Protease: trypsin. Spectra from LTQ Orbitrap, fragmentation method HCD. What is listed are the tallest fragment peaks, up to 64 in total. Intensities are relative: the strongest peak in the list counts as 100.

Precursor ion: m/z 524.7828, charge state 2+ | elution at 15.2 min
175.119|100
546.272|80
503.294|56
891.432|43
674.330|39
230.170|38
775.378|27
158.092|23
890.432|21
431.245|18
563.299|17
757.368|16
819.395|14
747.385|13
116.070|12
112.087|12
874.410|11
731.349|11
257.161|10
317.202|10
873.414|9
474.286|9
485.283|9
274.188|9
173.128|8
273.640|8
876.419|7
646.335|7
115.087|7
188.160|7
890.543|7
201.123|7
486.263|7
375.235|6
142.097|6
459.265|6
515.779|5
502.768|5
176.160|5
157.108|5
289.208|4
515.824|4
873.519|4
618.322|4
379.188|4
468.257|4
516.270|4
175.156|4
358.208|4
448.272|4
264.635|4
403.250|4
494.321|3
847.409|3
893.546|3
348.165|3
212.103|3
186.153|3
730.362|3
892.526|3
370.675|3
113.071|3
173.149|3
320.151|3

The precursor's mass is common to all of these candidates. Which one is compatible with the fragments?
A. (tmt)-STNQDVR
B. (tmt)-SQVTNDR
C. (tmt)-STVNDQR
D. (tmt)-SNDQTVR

D, (tmt)-SNDQTVR.

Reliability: 0.99
Peak labels:
imm(R-NH3): 112.087
y1-H2O: 157.108
y1-NH3: 158.092
internal TV-CO: 173.128
y1: 175.119
internal TV: 201.123
tag ion: 230.170
y2-NH3: 257.161
y2: 274.188
a1: 289.208
b1: 317.202
y3-NH3: 358.208
y3: 375.235
a2: 403.250
b2: 431.245
y4-H2O: 485.283
y4-NH3: 486.263
y4: 503.294
precursor-H2O++: 515.779
precursor-NH3++: 516.270
b3: 546.272
y5: 618.322
a4: 646.335
b4: 674.330
a5: 747.385
b5-H2O: 757.368
b5: 775.378